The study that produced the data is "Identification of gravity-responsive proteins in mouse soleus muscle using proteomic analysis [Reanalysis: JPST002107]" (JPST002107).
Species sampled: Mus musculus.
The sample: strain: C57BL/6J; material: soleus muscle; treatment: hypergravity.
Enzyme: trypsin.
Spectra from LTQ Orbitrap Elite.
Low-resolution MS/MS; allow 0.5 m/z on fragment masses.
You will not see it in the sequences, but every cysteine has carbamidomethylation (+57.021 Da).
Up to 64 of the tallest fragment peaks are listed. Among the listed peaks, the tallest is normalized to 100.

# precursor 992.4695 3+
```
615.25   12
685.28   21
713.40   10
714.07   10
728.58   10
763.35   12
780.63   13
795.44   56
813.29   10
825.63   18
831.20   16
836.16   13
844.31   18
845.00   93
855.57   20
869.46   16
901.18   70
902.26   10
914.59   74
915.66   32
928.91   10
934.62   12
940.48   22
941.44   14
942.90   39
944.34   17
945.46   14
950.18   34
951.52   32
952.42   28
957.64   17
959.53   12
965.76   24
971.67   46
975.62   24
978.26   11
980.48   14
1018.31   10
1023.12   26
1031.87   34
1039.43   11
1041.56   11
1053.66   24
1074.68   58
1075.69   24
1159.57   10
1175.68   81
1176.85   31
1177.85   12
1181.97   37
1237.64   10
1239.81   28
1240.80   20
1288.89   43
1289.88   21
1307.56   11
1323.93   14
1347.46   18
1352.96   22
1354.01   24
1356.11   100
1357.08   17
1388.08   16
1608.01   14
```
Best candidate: no reliable match
Observed mass: 2974.387 Da